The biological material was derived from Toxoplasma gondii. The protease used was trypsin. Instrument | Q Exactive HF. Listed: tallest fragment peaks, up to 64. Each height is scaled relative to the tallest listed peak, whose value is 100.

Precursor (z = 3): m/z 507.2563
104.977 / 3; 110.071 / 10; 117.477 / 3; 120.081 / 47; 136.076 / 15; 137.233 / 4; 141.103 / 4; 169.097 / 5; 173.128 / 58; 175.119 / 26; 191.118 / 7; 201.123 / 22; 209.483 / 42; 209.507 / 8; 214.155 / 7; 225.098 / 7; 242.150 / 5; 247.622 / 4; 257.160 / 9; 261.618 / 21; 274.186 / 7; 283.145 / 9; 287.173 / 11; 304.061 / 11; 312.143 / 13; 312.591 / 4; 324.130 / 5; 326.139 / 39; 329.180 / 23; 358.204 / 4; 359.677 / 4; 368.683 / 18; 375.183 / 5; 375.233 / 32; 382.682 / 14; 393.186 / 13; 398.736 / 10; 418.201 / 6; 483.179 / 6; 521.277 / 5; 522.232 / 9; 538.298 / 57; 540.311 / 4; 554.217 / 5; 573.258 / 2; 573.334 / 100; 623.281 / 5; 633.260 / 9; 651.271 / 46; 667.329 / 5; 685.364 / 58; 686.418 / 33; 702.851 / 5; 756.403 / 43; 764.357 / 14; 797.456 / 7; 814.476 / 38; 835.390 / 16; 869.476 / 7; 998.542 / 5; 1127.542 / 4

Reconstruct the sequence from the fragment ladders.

The precursor sits at m/z 507.2563 with charge 3+, so the neutral mass is 1518.747 Da.

y series, read from the C-terminus, beginning at water plus a proton (19.018):
y1 175.119: +156.101 = R
y2 274.186: +99.067 = V
y3 375.233: +101.047 = T
y4 538.298: +163.065 = Y
y5 685.364: +147.066 = F
y6 756.403: +71.039 = A
y7 869.476: +113.073 = L/I
From the final y ion to the full peptide (MH+): 650.28 = an unread stretch

Here is the b series, read from the N-terminus and starting from a proton (1.007):
b2 169.097: +168.090 = a gap, perhaps A + P
b4 393.186: +224.089 = a gap, perhaps H + S
b5 522.232: +129.046 = E
b6 651.271: +129.039 = E
b7 764.357: +113.086 = L/I
b8 835.390: +71.033 = A

Together the steps give <168.090><224.089>EELAFYTVR, with each open stretch written as its mass. I and L are not distinguished.

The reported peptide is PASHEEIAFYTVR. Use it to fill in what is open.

The gap of 168.090 is PA, calculated 168.090.
The gap of 224.089 is SH, calculated 224.091.
Peptide mass: 1518.747 Da (calculated).

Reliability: almost certain
Annotated peaks: 110.071 imm. H | 120.081 imm. F | 136.076 imm. Y | 141.103 a2+ | 169.097 b2+ | 173.128 int TV-CO | 175.119 y1+ | 201.123 int TV | 225.098 int SH | 257.160 y2-NH3+ | 261.618 b5++ | 274.186 y2+ | 326.139 b6++ | 358.204 y3-NH3+ | 375.183 b4-H2O+ | 375.233 y3+ | 382.682 b7++ | 393.186 b4+ | 418.201 b8++ | 483.179 int SHEE | 521.277 y4-NH3+ | 522.232 b5+ | 538.298 y4+ | 573.258 b10++ | 623.281 a6+ | 633.260 b6-H2O+ | 651.271 b6+ | 667.329 y11-H2O++ | 685.364 y5+ | 702.851 y12-H2O++ | 756.403 y6+ | 764.357 b7+ | 835.390 b8+ | 869.476 y7+ | 998.542 y8+